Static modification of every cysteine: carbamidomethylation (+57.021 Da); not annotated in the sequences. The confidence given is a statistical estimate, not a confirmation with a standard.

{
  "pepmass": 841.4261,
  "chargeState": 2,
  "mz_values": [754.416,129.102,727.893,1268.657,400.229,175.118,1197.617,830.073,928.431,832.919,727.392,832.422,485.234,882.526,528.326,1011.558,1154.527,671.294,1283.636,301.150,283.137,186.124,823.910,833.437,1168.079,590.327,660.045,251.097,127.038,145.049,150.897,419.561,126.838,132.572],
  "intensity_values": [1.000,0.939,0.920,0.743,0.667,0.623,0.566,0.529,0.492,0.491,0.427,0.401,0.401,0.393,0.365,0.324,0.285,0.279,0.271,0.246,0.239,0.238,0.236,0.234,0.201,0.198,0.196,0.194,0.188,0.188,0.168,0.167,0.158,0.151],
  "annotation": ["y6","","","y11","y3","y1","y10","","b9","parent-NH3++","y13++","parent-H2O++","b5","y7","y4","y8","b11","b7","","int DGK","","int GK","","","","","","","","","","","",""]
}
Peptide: (ac)-ADGKAGEEKPEKPQR, probability 0.99
Modifications: acetylation on the N-terminus
Molecular formula: C70H116N22O26
Calculated mass: 1680.8431 Da
Share of listed intensity explained: 61%
Cleavages seen: 9 of 14
Taxon: Mus musculus
Precursor neutral mass: 1680.838 Da

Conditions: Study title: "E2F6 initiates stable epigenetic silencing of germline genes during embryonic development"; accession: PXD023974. Organism: Mus musculus. Conditions of this sample: strain: E14TG2a embryonic stem cells; material: nuclear extract; genotype: control (no tagged E2F6); treatment: anti-HA immunoprecipitation. The instrument was Q Exactive Plus.